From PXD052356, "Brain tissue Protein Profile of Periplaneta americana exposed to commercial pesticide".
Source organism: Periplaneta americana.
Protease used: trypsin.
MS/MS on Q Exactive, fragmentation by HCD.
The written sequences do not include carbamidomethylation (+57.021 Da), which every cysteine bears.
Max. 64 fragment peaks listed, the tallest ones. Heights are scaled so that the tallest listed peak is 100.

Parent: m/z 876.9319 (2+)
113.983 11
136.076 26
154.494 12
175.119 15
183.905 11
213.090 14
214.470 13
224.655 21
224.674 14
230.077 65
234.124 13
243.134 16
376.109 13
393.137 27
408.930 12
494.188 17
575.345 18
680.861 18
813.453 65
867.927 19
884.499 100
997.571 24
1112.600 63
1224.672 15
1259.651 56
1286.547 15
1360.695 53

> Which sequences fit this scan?
1. DNYTFDIAHTSVLTR, probability 99%

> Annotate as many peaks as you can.
136.076 imm. Y
175.119 y_1
230.077 b_2
376.109 b_3-NH3
393.137 b_3
494.188 b_4
575.345 y_5
680.861 y_12 2+
813.453 y_7
867.927 parent-H2O 2+
884.499 y_8
997.571 y_9
1112.600 y_10
1259.651 y_11
1360.695 y_12

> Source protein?
Phosphoglycerate mutase (PGAM2, A0ABQ8TTT6), residues 48 to 62.

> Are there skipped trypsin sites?
None.